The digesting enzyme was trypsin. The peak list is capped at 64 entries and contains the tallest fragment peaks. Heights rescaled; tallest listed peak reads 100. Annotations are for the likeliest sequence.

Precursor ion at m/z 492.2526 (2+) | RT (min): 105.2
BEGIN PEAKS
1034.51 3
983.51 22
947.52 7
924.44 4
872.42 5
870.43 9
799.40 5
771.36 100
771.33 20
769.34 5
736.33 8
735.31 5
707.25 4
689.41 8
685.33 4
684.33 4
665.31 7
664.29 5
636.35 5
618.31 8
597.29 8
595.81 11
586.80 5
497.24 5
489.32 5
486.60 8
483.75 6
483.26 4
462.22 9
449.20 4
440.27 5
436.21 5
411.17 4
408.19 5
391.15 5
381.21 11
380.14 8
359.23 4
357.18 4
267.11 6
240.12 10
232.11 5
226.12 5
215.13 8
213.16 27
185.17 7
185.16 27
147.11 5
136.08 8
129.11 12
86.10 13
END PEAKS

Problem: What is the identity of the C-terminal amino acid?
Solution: Lysine, K.

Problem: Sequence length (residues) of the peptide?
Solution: 9 residues long.

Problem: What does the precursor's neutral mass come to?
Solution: 982.491 Da, where the mass equals 2 times (m/z − 1.00728).

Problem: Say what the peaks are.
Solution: y1 = 147.11; y3 = 381.21; y5 = 597.29; y6 = 684.33; y7 = 771.36; y8 = 870.43; b2 = 213.16; precursor-18^2 = 483.26; precursor-17^2 = 483.75; precursor = 983.51; internal-SSSE = 391.15; Imm-L/I = 86.10

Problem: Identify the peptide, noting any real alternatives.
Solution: LVSSSEYAK, high

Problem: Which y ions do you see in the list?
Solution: y1, y3, y5, y6, y7 and y8.

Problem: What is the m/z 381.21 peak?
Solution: It is y3 at m/z 381.21: the last 3 residues (YAK), charge 1+.